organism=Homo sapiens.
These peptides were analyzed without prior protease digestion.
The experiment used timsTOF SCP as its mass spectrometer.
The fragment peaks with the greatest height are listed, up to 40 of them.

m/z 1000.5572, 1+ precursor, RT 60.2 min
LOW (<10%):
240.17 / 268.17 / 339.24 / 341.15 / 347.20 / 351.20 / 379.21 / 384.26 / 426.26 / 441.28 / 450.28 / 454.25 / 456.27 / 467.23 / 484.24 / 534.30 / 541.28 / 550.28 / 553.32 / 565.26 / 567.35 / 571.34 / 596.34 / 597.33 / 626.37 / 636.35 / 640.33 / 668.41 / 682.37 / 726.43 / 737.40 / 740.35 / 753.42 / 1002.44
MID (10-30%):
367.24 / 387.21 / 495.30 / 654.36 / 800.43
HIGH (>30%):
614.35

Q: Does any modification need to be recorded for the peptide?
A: None to report.

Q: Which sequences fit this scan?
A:
#1 SLWPGIVQT [firm]

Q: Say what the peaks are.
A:
268.17 PGI internal
347.20 y3
367.24 PGIV internal
387.21 b3
454.25 LWPG internal
484.24 b4
495.30 PGIVQ internal
541.28 b5
596.34 y6-H2O
597.33 y6-NH3
614.35 y6
626.37 a6
636.35 b6-H2O
654.36 b6
753.42 b7
800.43 y7

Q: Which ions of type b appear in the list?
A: b3, b4, b5, b6 and b7.

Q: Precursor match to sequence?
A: Using the theoretical m/z of 1000.5462, one obtains an error of +11.0 ppm.

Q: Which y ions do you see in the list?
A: y3, y6 and y7.